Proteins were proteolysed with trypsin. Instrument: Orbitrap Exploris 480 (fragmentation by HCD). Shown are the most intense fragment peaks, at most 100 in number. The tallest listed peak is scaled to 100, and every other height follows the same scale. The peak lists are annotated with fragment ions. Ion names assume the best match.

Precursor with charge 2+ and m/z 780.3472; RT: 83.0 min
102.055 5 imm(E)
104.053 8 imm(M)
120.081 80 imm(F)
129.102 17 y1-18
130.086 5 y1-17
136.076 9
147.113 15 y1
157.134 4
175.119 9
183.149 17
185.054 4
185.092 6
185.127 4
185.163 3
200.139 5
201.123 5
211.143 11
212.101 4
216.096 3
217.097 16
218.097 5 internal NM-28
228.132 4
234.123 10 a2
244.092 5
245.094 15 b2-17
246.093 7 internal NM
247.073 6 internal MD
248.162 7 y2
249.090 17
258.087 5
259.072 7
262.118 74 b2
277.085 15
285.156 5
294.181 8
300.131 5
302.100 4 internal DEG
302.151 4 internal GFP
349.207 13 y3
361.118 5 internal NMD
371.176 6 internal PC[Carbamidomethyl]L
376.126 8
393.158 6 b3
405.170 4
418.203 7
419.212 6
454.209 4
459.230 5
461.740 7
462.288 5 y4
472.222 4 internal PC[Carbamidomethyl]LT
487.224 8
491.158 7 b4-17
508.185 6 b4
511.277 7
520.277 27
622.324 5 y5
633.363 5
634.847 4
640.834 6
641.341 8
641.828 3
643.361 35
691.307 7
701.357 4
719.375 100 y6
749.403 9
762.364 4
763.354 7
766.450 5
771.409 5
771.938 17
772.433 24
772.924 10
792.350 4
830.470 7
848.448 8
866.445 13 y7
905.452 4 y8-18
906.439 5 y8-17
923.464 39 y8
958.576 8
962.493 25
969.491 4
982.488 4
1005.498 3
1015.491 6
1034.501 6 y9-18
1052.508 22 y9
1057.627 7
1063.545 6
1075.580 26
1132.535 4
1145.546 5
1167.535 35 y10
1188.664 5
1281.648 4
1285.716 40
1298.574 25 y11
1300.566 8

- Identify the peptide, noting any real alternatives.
  FNMDEGFPC[Carbamidomethyl]LTTK
Chance of being right: 99%
Other candidates: none